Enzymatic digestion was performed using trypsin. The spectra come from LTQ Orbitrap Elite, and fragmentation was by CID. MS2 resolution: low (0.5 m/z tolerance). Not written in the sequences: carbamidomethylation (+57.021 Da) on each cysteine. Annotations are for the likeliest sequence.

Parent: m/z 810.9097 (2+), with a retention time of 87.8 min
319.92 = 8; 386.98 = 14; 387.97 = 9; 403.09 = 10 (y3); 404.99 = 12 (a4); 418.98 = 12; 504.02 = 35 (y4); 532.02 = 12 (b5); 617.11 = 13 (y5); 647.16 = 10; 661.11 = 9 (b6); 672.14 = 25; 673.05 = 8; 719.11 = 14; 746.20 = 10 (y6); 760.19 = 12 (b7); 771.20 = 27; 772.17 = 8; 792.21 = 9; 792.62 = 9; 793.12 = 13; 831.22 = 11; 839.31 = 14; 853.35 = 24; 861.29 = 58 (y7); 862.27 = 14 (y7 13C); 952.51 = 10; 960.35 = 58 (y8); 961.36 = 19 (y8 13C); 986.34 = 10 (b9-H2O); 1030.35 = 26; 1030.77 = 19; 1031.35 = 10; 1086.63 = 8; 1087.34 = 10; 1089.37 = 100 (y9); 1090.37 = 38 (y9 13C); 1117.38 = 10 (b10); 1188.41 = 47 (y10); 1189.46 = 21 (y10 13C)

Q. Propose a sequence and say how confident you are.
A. IDGFVEVDEITLDR - 0.99

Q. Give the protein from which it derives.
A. DUF2155 domain-containing protein (GGE16_002620, A0AAE2MK41, Rhizobium leguminosarum), residues 84 to 97 (shared; other genes: 17).

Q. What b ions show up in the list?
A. b5, b6, b7 and b10.